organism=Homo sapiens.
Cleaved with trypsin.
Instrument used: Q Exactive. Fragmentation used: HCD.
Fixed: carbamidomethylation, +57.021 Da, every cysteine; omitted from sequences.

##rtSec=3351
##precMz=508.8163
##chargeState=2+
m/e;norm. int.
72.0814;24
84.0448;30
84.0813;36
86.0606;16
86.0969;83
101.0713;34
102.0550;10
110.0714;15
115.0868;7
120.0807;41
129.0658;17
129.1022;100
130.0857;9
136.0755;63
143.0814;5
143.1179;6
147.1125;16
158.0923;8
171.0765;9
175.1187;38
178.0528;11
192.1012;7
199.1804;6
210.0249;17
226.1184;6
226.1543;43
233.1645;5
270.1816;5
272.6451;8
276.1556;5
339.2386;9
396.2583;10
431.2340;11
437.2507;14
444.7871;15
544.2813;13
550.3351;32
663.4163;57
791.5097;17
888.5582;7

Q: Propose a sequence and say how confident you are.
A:
1. GAPKLLYVR - firm, 99%

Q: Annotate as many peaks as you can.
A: y1 175.12; y3 437.25; y4 550.34; y5 663.42; y6 791.51; y6(2+) 396.26; y7 888.56; y7(2+) 444.79; b2 129.07; b3 226.12; y1-17 158.09; a2 101.07; int(PK) 226.15; int(PKL) 339.24; V immonium 72.08; K-17 immonium 84.08; L/I immonium 86.10; Y immonium 136.08

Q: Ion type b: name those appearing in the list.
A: b2 and b3.

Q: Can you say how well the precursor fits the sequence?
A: Error in ppm: +0.2 (calculated m/z 508.8162).